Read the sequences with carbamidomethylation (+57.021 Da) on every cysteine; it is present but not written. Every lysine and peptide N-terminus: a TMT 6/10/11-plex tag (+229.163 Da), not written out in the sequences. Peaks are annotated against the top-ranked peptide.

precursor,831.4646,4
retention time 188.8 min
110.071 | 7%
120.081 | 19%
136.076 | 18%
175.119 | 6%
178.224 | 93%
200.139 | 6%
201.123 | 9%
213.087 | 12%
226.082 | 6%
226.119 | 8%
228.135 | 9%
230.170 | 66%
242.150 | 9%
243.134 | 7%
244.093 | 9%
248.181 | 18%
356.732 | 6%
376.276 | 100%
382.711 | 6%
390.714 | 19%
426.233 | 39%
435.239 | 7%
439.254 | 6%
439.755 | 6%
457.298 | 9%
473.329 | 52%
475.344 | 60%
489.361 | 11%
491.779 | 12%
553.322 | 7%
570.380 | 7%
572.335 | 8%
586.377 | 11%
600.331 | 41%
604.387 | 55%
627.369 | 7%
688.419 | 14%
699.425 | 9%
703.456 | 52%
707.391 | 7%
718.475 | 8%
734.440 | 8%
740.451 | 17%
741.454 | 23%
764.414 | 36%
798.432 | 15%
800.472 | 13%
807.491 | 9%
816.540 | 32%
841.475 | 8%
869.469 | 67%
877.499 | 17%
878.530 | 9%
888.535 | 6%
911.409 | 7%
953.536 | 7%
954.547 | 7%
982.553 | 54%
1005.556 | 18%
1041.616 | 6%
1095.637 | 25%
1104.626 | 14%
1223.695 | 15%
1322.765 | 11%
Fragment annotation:
376.276	y(1) +K
475.344	y(2) +V
604.387	y(3) +E
703.456	y(4) +V
816.540	y(5) +I
600.331	b(3) +QNQ
798.432	b(5) +PT
869.469	b(6) +A
982.553	b(7) +I
1095.637	b(8) +I
1223.695	b(9) +Q
1322.765	b(10) +V
586.377	y(3)-18
572.335	a(3)
841.475	a(6)
200.139	int. QV-28
226.119	int. QP
228.135	int. QV
242.150	int. IQ
243.134	int. IE
244.093	int. DQ
230.170	whole tag
Candidates, best first:
1. QNQPTAIIQVEDQNTGAIENIIVEVK (0.90)
Modifications: only the fixed ones
Molecular formula: C139[13C]8H246N36[15N]2O48
Calculated monoisotopic mass: 3321.8186 Da
Error: +3.2 ppm
Intensity explained: 52%
Bonds covered: 12 of 25
Measured neutral mass: 3321.829 Da

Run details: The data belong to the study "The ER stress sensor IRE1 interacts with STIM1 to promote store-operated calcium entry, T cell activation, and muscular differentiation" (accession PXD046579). The sample material stems from Mus musculus. Conditions of this sample: strain: mouse embryonic fibroblasts; material: cells; medium: 25 mM glucose medium; extract: Fe-NTA phosphopeptide enrichment; mixed genotypes: IRE1 knockout and IRE1 knockout with IRE1-HA re-expression. Proteins were digested with trypsin. Acquisition details: instrument Orbitrap Fusion Lumos, fragmentation HCD.